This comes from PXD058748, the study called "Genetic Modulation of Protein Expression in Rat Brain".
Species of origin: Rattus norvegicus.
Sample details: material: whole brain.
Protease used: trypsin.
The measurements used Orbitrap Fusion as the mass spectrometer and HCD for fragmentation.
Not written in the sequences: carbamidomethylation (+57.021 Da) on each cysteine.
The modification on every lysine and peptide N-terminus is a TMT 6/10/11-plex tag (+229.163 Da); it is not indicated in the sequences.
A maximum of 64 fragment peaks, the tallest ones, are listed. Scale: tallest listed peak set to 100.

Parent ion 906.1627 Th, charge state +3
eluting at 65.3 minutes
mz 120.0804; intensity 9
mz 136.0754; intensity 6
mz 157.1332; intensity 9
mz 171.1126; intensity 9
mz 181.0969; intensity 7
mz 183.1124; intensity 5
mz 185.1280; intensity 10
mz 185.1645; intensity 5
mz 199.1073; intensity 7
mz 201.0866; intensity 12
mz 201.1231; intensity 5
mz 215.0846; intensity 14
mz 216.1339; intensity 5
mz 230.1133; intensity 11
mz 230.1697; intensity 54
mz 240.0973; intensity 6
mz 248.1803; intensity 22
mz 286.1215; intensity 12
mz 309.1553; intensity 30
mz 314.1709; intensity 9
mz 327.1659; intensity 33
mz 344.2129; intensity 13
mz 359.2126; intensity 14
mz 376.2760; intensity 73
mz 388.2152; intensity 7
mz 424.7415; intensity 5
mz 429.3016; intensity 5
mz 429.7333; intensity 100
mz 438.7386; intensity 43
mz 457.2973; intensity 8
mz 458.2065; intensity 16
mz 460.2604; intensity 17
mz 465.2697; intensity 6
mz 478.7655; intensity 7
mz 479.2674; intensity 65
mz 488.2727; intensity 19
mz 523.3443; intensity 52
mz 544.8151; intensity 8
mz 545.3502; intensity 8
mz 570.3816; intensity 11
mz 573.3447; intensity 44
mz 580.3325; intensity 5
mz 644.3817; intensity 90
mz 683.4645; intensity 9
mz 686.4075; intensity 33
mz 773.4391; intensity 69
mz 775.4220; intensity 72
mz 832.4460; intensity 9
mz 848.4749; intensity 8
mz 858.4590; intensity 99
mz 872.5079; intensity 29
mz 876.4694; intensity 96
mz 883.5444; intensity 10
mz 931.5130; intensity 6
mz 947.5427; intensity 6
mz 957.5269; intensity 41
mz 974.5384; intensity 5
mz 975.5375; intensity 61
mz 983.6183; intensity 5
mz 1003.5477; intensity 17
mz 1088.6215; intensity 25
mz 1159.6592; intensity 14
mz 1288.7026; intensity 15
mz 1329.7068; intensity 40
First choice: ETLAMTVLAEVPTQMVSYFK
Conf.: 0.99
Calculated monoisotopic mass: 2715.4633 Da
Matched intensity: 74%
Backbone bonds with an ion: 17 of 19
From protein: Copine-1 (Cpne1, D4A1R8)
Organism: Rattus norvegicus
Order taken from the database: P12-Q14
Interpreted peaks:
mz 120.0804; intensity 9; ann F immonium
mz 136.0754; intensity 6; ann Y immonium
mz 157.1332; intensity 9; ann int(LA-CO)
mz 171.1126; intensity 9; ann int(PT-CO)
mz 181.0969; intensity 7; ann int(PT-H2O)
mz 183.1124; intensity 5; ann int(TV-H2O)
mz 185.1280; intensity 10; ann int(LA)
mz 185.1645; intensity 5; ann ?
mz 199.1073; intensity 7; ann int(PT)
mz 201.0866; intensity 12; ann int(AE)
mz 201.1231; intensity 5; ann int(TV)
mz 215.0846; intensity 14; ann ?
mz 216.1339; intensity 5; ann ?
mz 230.1133; intensity 11; ann int(TQ)
mz 230.1697; intensity 54; ann cleaved tag
mz 240.0973; intensity 6; ann ?
mz 248.1803; intensity 22; ann ?
mz 286.1215; intensity 12; ann ?
mz 309.1553; intensity 30; ann int(PTQ-H2O)
mz 314.1709; intensity 9; ann int(LAE)
mz 327.1659; intensity 33; ann int(PTQ)
mz 344.2129; intensity 13; ann ?
mz 359.2126; intensity 14; ann b1
mz 376.2760; intensity 73; ann y1
mz 388.2152; intensity 7; ann ?
mz 424.7415; intensity 5; ann ?
mz 429.3016; intensity 5; ann ?
mz 429.7333; intensity 100; ann ?
mz 438.7386; intensity 43; ann ?
mz 457.2973; intensity 8; ann ?
mz 458.2065; intensity 16; ann int(PTQM)
mz 460.2604; intensity 17; ann b2
mz 465.2697; intensity 6; ann ?
mz 478.7655; intensity 7; ann ?
mz 479.2674; intensity 65; ann ?
mz 488.2727; intensity 19; ann ?
mz 523.3443; intensity 52; ann y2
mz 544.8151; intensity 8; ann ?
mz 545.3502; intensity 8; ann a3
mz 570.3816; intensity 11; ann ?
mz 573.3447; intensity 44; ann b3
mz 580.3325; intensity 5; ann ?
mz 644.3817; intensity 90; ann b4
mz 683.4645; intensity 9; ann ?
mz 686.4075; intensity 33; ann y3
mz 773.4391; intensity 69; ann y4
mz 775.4220; intensity 72; ann b5
mz 832.4460; intensity 9; ann ?
mz 848.4749; intensity 8; ann a6
mz 858.4590; intensity 99; ann b6-H2O
mz 872.5079; intensity 29; ann y5
mz 876.4694; intensity 96; ann b6
mz 883.5444; intensity 10; ann ?
mz 931.5130; intensity 6; ann ?
mz 947.5427; intensity 6; ann a7
mz 957.5269; intensity 41; ann b7-H2O
mz 974.5384; intensity 5; ann ?
mz 975.5375; intensity 61; ann b7
mz 983.6183; intensity 5; ann ?
mz 1003.5477; intensity 17; ann y6
mz 1088.6215; intensity 25; ann b8
mz 1159.6592; intensity 14; ann b9
mz 1288.7026; intensity 15; ann b10
mz 1329.7068; intensity 40; ann y9